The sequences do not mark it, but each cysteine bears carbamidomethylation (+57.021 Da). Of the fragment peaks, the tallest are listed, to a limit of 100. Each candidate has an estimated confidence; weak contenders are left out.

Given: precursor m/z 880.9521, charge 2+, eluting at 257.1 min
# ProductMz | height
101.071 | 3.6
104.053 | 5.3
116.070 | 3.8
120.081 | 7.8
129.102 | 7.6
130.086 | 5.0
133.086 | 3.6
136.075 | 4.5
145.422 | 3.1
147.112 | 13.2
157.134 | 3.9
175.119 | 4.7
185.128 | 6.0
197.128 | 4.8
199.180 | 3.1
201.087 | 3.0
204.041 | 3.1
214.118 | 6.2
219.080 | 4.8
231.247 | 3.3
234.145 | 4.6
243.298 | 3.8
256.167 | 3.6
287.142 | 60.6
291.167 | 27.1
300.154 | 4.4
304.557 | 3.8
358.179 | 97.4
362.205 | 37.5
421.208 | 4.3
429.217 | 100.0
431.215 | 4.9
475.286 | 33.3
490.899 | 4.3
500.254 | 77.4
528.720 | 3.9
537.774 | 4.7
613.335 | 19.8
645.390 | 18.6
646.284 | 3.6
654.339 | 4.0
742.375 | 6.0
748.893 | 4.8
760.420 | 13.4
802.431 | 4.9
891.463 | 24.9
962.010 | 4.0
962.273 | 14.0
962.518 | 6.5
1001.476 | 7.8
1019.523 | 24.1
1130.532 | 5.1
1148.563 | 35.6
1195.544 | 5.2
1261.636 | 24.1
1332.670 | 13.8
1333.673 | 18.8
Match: (ac)-MLAAALEQMDGIIAGSK, 99%
Mods: acetylation on the N-terminus | Theoretical neutral mass: 1759.8848 Da | Error: +2.7 ppm | Intensity explained: 84% | Protein match: Liprin-beta-1 (PPFIBP1, Q86W92) | Taxon: Homo sapiens
Interpreted peaks:
| m/z | ion |
|---|---|
| 429.217 | b_4 |
| 358.179 | b_3 |
| 500.254 | b_5 |
| 287.142 | b_2 |
| 362.205 | y_4 |
| 1148.563 | y_11 |
| 475.286 | y_5 |
| 291.167 | y_3 |
| 891.463 | y_9 |
| 1019.523 | y_10 |
| 1261.636 | y_12 |
| 613.335 | b_6 |
| 1333.673 | y_13+i |
| 645.390 | y_7 |
| 1332.670 | y_13 |
| 760.420 | y_8 |
| 147.112 | y_1 |
| 1001.476 | b_9 |
| 129.102 | y_1-H2O |
| 214.118 | AAA internal |
| 185.128 | LA internal |
| 742.375 | b_7 |
| 104.053 | imm M |
| 1130.532 | y_11-H2O |
| 130.086 | y_1-NH3 |
| 234.145 | y_2 |
| 157.134 | LA-CO internal |
| 256.167 | LAA internal |
| 101.071 | imm Q |

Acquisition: Organism: Homo sapiens. Sample conditions: material: cell line; strain: A2780. MS2 fragmentation method: HCD.